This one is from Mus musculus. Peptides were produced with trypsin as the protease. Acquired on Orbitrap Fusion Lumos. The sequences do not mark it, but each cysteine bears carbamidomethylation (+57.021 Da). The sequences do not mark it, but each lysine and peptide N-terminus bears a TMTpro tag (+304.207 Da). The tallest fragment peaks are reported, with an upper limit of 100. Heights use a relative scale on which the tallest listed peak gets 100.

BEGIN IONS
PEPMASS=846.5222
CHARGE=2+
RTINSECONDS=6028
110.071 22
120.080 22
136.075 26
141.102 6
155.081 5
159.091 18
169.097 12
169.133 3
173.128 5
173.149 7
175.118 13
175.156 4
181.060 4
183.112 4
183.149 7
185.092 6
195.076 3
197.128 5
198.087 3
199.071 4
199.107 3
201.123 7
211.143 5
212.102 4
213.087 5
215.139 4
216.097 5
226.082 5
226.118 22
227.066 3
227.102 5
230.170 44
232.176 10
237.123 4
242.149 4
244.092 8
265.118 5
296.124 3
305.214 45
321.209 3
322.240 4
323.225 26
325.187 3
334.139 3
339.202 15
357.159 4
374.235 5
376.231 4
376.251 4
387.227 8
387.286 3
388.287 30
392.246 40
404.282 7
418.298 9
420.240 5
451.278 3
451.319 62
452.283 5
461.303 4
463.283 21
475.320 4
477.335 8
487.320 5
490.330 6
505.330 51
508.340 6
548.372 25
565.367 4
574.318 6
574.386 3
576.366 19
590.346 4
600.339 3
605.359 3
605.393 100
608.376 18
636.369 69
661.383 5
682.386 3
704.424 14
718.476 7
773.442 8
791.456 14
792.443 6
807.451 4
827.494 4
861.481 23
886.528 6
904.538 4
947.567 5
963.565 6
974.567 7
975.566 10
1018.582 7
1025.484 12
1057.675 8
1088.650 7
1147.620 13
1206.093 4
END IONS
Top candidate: SLMPQIIPGK (prob. 99%)
Mods: only the fixed ones
Chemical formula: C65[13C]14H136N14[15N]4O19S
Monoisotopic mass: 1691.0301 Da
Precursor mass error: -0.1 ppm
Intensity explained: 41%
Protein match: Protein O-mannosyl-transferase TMTC3 (Tmtc3, Q8BRH0)
Protein's organism: Mus musculus
Precursor neutral mass: 1691.030 Da
Residues the ladder does not order: P4-Q5
Peak annotations: whole tag (305.214) | PQI internal (339.202) | MPQ internal (357.159) | b1 (392.246) | y1 (451.319) | PQII internal (452.283) | a2 (477.335) | b2-18 (487.320) | y2-18 (490.330) | b2 (505.330) | y2 (508.340) | y3 (605.393) | a3 (608.376) | b3 (636.369) | y4 (718.476) | b5 (861.481) | b6 (974.567)